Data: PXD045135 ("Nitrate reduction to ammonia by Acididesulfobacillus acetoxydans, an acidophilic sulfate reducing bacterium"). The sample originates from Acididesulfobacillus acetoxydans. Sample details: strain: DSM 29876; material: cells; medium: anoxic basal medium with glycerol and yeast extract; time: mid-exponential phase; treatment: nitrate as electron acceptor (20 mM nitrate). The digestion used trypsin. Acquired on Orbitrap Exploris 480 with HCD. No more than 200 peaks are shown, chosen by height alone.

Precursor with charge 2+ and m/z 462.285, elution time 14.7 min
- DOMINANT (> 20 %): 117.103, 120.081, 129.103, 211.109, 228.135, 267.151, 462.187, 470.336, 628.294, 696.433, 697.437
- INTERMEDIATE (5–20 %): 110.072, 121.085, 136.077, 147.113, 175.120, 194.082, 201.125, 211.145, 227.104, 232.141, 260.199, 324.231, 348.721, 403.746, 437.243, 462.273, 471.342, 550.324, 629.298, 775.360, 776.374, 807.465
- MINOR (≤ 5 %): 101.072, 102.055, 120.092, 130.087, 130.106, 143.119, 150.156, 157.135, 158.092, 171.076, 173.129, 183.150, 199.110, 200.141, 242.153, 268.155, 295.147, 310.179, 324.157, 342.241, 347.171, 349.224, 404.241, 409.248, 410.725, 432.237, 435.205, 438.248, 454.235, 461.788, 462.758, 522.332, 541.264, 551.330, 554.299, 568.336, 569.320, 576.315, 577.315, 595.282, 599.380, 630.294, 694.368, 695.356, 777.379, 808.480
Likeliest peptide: VQPEPLLK 99%
PTMs: none
Chemical formula: C43H74N10O12
Calculated mass: 922.5488 Da
Matched intensity: 53%
Bonds covered: 5 of 7
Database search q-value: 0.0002
Measured neutral mass: 922.555 Da
Assigned peaks: [(147.113, "y1 +K"), (260.199, "y2 +L"), (470.336, "y4 +PL"), (599.380, "y5 +E"), (696.433, "y6 +P"), (348.721, "y6²⁺"), (228.135, "b2 +VQ"), (454.235, "b4 +PE"), (129.103, "y1-H2O"), (130.087, "y1-NH3"), (807.465, "y7-NH3"), (403.746, "y7-H2O²⁺"), (404.241, "y7-NH3²⁺"), (211.109, "b2-NH3"), (200.141, "a2"), (183.150, "int PL-CO"), (199.110, "int PE-CO"), (211.145, "int PL"), (227.104, "int PE"), (324.157, "int PEP"), (324.231, "int PLL"), (437.243, "int PEPL"), (550.324, "int PEPLL"), (101.072, "imm Q"), (102.055, "imm E"), (130.106, "y1-H2O+i"), (349.224, "y6²⁺+i"), (438.248, "int PEPL+i"), (471.342, "y4+i"), (551.330, "int PEPLL+i"), (697.437, "y6+i")]